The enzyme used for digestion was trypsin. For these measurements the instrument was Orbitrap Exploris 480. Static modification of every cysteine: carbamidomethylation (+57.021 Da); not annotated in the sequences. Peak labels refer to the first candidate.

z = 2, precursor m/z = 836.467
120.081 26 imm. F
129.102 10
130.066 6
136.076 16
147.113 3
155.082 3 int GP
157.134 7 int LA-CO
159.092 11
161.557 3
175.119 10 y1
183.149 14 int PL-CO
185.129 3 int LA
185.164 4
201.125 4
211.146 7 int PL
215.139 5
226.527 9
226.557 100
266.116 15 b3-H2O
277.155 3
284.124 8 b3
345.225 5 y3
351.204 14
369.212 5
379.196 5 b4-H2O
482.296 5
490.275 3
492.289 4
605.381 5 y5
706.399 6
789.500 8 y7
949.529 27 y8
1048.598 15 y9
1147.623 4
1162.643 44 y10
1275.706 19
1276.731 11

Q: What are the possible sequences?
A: {"EGPLLNVCLAFLGLR": "99%"}

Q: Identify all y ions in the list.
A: y1, y3, y5, y7, y8, y9 and y10.

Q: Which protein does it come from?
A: Argonaute-like protein (FOMPIDRAFT_1023402, S8ECS4, Fomitopsis schrenkii), residues 266 to 280.